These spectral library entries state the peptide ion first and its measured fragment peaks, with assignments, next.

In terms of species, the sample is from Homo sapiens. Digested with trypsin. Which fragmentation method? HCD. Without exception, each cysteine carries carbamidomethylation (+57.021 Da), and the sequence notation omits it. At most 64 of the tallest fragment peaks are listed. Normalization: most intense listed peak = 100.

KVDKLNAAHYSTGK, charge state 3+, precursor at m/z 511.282
110.072	51 imm(H);
111.045	24;
112.088	5;
115.087	4;
119.082	34;
129.055	17;
129.066	5;
129.103	100 y1-H2O;
129.112	4;
130.087	23 y1-NH3;
136.076	28 imm(Y);
147.114	16 y1;
169.097	4;
175.119	4;
178.050	4;
181.062	22;
186.125	5 y2-H2O;
195.077	29;
198.088	4;
204.135	21 y2;
212.104	6;
213.087	4;
215.140	16;
216.100	4;
218.150	4;
223.108	4;
226.083	6;
228.137	4;
230.114	55;
242.188	6;
257.160	4;
258.146	4;
299.142	4;
301.131	13;
305.183	14 y3;
328.130	30;
330.953	4;
332.949	4;
343.196	5 b3;
348.926	19;
356.125	27;
366.937	6;
392.216	27 y4;
432.932	7;
450.940	19;
498.300	4;
555.280	31 y5;
635.362	6;
646.345	4;
668.374	4;
674.339	5;
692.339	26 y6;
693.352	4;
748.445	5;
759.051	5;
763.378	6 y7;
834.420	4 y8;
840.508	4;
845.465	6;
948.472	7;
1045.037	4;
1062.560	5;
1269.690	4;
1521.160	4
Conf.: very high

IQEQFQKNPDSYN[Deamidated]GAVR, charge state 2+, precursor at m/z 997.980
101.071	10 imm(Q);
102.055	4 imm(E);
110.071	6;
120.081	12 imm(F);
129.066	4 internal GA;
129.102	30;
131.118	9;
136.076	6 imm(Y);
138.055	5;
147.076	4;
147.112	4;
175.119	27 y1;
199.108	5;
225.123	8 b2-NH3;
227.103	7;
233.128	6;
239.151	8;
240.097	8 internal QE-H2O;
240.134	9;
241.081	6;
242.149	30 b2;
257.160	7 y2-NH3;
258.107	15 internal QE;
259.107	4;
261.123	5;
272.171	12;
276.134	15 internal QF;
345.223	4 y3;
368.154	4 internal QEQ-H2O;
369.139	11;
371.193	14 b3;
386.165	8 internal QEQ;
387.164	9 internal EQF-H2O;
388.216	5;
389.179	9;
402.246	100 y4;
404.191	4 internal QFQ;
405.178	4 internal EQF;
471.265	5;
482.229	4 b4-NH3;
499.257	13 b4;
500.251	9 y5-NH3;
516.211	4;
517.273	28 y5;
533.233	5 internal QEQF;
608.353	6;
646.324	6 b5;
680.338	5 y6;
757.361	5 b6-NH3;
767.367	35 y7;
933.497	5;
948.442	5;
979.447	56 y9;
1011.588	8;
1016.516	7 b8;
1076.467	6 y10-NH3;
1093.492	25 y10;
1160.516	7;
1221.581	15 y11;
1332.618	6 y12-NH3;
1349.648	6 y12;
1350.624	4;
1496.715	7 y13;
1497.699	4
Conf.: very high

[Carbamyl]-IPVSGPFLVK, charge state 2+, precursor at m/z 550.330
120.081	16 imm(F);
129.102	26 a1;
130.086	6 y1-NH3;
147.113	13 y1;
155.081	2 internal GP;
157.097	6 b1;
159.091	6;
169.133	75 internal PV-CO;
175.119	3;
183.149	5;
197.128	33 internal PV;
209.128	4;
211.144	5;
215.139	2;
237.123	3;
245.128	2 internal PF;
246.181	7 y2;
251.150	2;
254.149	5 b2;
284.161	8 internal PVS;
301.167	4;
302.147	3 internal GPF;
358.211	2 internal PFL;
359.264	3 y3;
361.186	3;
371.172	4;
389.182	3 internal SGPF;
391.195	2;
398.219	3;
415.234	3 internal GPFL;
433.215	3;
463.278	5 y9-H2O^2;
472.284	41 y9^2;
474.270	5;
484.255	7;
502.266	9;
504.279	3;
514.303	2;
528.827	2;
545.285	2;
546.297	2;
555.325	2;
556.311	2;
573.341	2;
583.323	4;
584.318	2;
585.303	4 internal PVSGPF;
591.288	2;
601.331	18;
603.391	4 y5;
647.346	2;
660.408	13 y6;
670.392	4;
672.370	2;
676.315	3;
698.387	7;
704.375	3;
725.402	3;
747.438	100 y7;
761.384	2;
797.454	3;
830.399	3;
846.508	28 y8;
943.560	15 y9
Conf.: very high